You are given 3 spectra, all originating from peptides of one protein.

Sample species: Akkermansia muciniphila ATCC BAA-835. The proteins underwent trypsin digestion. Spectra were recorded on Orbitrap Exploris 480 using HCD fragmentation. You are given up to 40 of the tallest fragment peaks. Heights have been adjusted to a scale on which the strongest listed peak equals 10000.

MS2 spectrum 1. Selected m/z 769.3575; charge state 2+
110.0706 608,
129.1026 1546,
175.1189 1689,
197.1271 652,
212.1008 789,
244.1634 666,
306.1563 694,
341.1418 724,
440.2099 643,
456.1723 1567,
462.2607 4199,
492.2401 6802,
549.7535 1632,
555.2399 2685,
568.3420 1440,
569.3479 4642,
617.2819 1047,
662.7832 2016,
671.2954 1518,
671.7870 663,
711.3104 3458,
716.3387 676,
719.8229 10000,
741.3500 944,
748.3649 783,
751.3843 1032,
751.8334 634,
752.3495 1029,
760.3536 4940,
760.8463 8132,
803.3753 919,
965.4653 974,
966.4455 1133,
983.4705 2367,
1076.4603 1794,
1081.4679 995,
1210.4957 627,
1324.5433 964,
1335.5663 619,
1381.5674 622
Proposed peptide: VPNEDYSVGDRMR (0.99)
Fragment annotation:
110.0706 608 unassigned,
129.1026 1546 unassigned,
175.1189 1689 y1,
197.1271 652 b2,
212.1008 789 int. PN,
244.1634 666 unassigned,
306.1563 694 y2,
341.1418 724 unassigned,
440.2099 643 b4,
456.1723 1567 int. PNED,
462.2607 4199 y3,
492.2401 6802 y8 2+,
549.7535 1632 y9 2+,
555.2399 2685 b5,
568.3420 1440 unassigned,
569.3479 4642 unassigned,
617.2819 1047 y5-NH3,
662.7832 2016 y11-NH3 2+,
671.2954 1518 y11 2+,
671.7870 663 unassigned,
711.3104 3458 y12-NH3 2+,
716.3387 676 unassigned,
719.8229 10000 y12 2+,
741.3500 944 unassigned,
748.3649 783 unassigned,
751.3843 1032 unassigned,
751.8334 634 unassigned,
752.3495 1029 unassigned,
760.3536 4940 prec-H2O 2+,
760.8463 8132 prec-NH3 2+,
803.3753 919 y7-NH3,
965.4653 974 y8-H2O,
966.4455 1133 y8-NH3,
983.4705 2367 y8,
1076.4603 1794 b10,
1081.4679 995 y9-NH3,
1210.4957 627 unassigned,
1324.5433 964 unassigned,
1335.5663 619 unassigned,
1381.5674 622 unassigned

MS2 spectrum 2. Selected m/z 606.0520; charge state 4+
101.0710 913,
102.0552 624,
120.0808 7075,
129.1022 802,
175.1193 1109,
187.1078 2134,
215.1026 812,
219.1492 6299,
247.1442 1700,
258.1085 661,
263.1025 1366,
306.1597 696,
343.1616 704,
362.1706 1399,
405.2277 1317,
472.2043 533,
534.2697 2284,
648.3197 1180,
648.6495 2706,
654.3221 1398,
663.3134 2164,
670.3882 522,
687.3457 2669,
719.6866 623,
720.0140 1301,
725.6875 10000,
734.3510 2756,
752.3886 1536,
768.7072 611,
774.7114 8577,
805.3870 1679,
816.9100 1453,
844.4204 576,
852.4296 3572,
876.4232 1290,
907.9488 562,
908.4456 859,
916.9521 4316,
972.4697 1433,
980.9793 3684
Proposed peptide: VFDVQEAEKRQSQAAAEEVMR (0.99)
Fragment annotation:
101.0710 913 immonium Q,
102.0552 624 immonium E,
120.0808 7075 immonium F,
129.1022 802 unassigned,
175.1193 1109 y1,
187.1078 2134 int. DV-CO,
215.1026 812 int. DV,
219.1492 6299 a2,
247.1442 1700 b2,
258.1085 661 int. QE,
263.1025 1366 int. FD,
306.1597 696 y2,
343.1616 704 int. DVQ,
362.1706 1399 b3,
405.2277 1317 y3,
472.2043 533 int. DVQE,
534.2697 2284 y4,
648.3197 1180 unassigned,
648.6495 2706 unassigned,
654.3221 1398 y17 3+,
663.3134 2164 y5,
670.3882 522 unassigned,
687.3457 2669 y18 3+,
719.6866 623 unassigned,
720.0140 1301 unassigned,
725.6875 10000 y19 3+,
734.3510 2756 y6,
752.3886 1536 y13 2+,
768.7072 611 unassigned,
774.7114 8577 y20 3+,
805.3870 1679 y7,
816.9100 1453 y14 2+,
844.4204 576 b15 2+,
852.4296 3572 y15 2+,
876.4232 1290 y8,
907.9488 562 y16-H2O 2+,
908.4456 859 y16-H2O 2+ iso1,
916.9521 4316 y16 2+,
972.4697 1433 y17-NH3 2+,
980.9793 3684 y17 2+

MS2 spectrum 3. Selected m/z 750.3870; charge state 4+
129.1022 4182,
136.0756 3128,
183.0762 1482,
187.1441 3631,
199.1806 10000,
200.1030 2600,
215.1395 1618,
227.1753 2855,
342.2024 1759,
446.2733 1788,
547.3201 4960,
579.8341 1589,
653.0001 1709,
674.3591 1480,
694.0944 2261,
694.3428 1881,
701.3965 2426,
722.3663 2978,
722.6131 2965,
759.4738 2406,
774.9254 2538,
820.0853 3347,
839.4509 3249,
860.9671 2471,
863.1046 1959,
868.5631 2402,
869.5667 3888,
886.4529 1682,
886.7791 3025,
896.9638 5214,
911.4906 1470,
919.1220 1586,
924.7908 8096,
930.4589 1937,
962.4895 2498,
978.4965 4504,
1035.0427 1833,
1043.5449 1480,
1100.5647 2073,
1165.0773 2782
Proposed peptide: LLDAEKEMLYDEFKDRAGDLVTGTIR (0.99)
Fragment annotation:
129.1022 4182 unassigned,
136.0756 3128 immonium Y,
183.0762 1482 unassigned,
187.1441 3631 int. TI-CO,
199.1806 10000 a2,
200.1030 2600 unassigned,
215.1395 1618 int. TI,
227.1753 2855 b2,
342.2024 1759 b3,
446.2733 1788 y4,
547.3201 4960 y5,
579.8341 1589 y11 2+,
653.0001 1709 unassigned,
674.3591 1480 unassigned,
694.0944 2261 unassigned,
694.3428 1881 unassigned,
701.3965 2426 y13 2+,
722.3663 2978 unassigned,
722.6131 2965 unassigned,
759.4738 2406 y7,
774.9254 2538 y14 2+,
820.0853 3347 unassigned,
839.4509 3249 y15 2+,
860.9671 2471 unassigned,
863.1046 1959 unassigned,
868.5631 2402 unassigned,
869.5667 3888 unassigned,
886.4529 1682 y23 3+,
886.7791 3025 unassigned,
896.9638 5214 y16 2+,
911.4906 1470 unassigned,
919.1220 1586 unassigned,
924.7908 8096 y24 3+,
930.4589 1937 b8,
962.4895 2498 y25 3+,
978.4965 4504 y17 2+,
1035.0427 1833 y18 2+,
1043.5449 1480 b9,
1100.5647 2073 y19 2+,
1165.0773 2782 y20 2+

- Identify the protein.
  Transcription termination/antitermination protein NusA (nusA, B2UQQ4).

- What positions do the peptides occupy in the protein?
  LLDAEKEMLYDEFKDRAGDLVTGTIR (123-148), VPNEDYSVGDRMR (172-184), VFDVQEAEKRQSQAAAEEVMR (345-365).

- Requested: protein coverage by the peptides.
  Residue count: 60 covered of 431 total (14%).